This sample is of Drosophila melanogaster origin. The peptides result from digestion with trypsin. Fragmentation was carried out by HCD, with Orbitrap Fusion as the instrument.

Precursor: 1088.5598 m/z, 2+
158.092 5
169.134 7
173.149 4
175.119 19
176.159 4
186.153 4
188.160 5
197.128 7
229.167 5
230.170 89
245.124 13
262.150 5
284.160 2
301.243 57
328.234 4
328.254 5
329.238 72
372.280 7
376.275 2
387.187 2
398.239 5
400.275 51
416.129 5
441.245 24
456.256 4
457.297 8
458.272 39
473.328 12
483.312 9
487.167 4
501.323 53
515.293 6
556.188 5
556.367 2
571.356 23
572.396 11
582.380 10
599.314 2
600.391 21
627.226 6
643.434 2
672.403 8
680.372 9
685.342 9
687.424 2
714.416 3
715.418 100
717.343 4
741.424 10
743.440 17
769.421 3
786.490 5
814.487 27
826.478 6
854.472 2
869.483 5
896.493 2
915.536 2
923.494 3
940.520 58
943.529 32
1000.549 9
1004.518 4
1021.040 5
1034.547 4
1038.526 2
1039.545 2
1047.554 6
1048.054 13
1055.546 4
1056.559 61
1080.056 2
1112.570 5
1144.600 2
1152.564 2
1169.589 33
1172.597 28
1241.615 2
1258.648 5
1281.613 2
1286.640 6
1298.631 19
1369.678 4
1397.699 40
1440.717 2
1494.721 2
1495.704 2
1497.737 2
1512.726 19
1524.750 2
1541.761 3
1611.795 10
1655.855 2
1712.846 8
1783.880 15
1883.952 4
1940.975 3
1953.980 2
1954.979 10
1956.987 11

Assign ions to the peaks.
y1-NH3: 158.092
internal PV-CO: 169.134
y1: 175.119
internal PV: 197.128
intact tag: 230.170
y2-NH3: 245.124
y2: 262.150
internal PVS: 284.160
a1: 301.243
b1: 329.238
a2: 372.280
internal ATVD: 387.187
b2: 400.275
y4-NH3: 441.245
y4: 458.272
a3: 473.328
b3-H2O: 483.312
b3: 501.323
y5: 571.356
a4: 572.396
b4-H2O: 582.380
b4: 600.391
y6: 672.403
a5: 687.424
b5: 715.418
y7: 743.440
a6: 786.490
b6: 814.487
y8-CH4SO: 826.478
a7: 915.536
y9-CH4SO: 940.520
b7: 943.529
b8: 1000.549
y9: 1004.518
y10-CH4SO: 1055.546
p-CH4SO^2: 1056.559
y11-CH4SO: 1112.570
a10: 1144.600
y12-CH4SO: 1169.589
b10: 1172.597
a11: 1258.648
b11: 1286.640
y13-CH4SO: 1298.631
b12-CH4SO: 1369.678
y14-CH4SO: 1397.699
b13-CH4SO: 1440.717
y15-CH4SO: 1512.726
b14-CH4SO: 1541.761
y16-CH4SO: 1611.795
y17-CH4SO: 1712.846
y18-CH4SO: 1783.880

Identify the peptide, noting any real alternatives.
[+229.1629]-VATVDVEGGDNM[+15.9949]ATLPVSR
Est. probability: 99%

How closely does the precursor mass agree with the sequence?
The calculated m/z equals 1088.5595; accordingly, the error equals +0.3 ppm.